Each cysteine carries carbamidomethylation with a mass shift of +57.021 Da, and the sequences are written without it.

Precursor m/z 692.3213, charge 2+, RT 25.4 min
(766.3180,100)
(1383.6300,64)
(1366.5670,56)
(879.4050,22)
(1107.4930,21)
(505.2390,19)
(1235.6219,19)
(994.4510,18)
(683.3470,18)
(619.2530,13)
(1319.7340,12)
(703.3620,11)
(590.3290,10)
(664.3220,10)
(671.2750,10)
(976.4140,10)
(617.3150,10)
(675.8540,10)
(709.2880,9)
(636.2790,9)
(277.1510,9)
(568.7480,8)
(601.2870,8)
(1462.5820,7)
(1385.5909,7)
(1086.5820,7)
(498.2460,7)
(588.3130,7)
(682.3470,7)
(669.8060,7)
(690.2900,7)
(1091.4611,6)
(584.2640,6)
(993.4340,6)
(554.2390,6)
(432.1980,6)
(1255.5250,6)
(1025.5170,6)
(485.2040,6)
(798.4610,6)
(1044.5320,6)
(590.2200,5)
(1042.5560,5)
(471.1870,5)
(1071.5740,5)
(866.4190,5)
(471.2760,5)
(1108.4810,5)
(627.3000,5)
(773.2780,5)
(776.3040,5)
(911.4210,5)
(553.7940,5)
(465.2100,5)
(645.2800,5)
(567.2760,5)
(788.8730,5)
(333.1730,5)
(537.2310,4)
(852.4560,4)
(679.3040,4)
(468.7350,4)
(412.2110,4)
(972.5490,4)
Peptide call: LYNNIGNMMGEK
Conf.: 0.99
Modified residues: none | Calculated monoisotopic mass: 1382.6323 Da | Error: -3.0 ppm | Intensity explained: 42% | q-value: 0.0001 | Protein match: Sugar phosphate transporter domain-containing protein (PDIGIT_LOCUS7643, A0A9W4XVI5) | Taxon: Periconia digitata
Annotation: 277.1510 (b2); 333.1730 (y3); 505.2390 (b4); 554.2390 (y10^2); 601.2870 (b5-NH3); 709.2880 (y6); 766.3180 (y7); 879.4050 (y8); 976.4140 (y9-NH3); 993.4340 (y9); 1091.4611 (b10-NH3); 1107.4930 (y10); 1108.4810 (b10); 1383.6300 (precursor)

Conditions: The sample was obtained from Periconia digitata. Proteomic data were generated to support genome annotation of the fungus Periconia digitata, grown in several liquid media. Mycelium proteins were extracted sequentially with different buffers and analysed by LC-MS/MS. Sample details: strain: Y3 (CNCM I-4278); material: mycelium. Peptides were generated by digestion with trypsin. Note that the instrument was timsTOF Pro.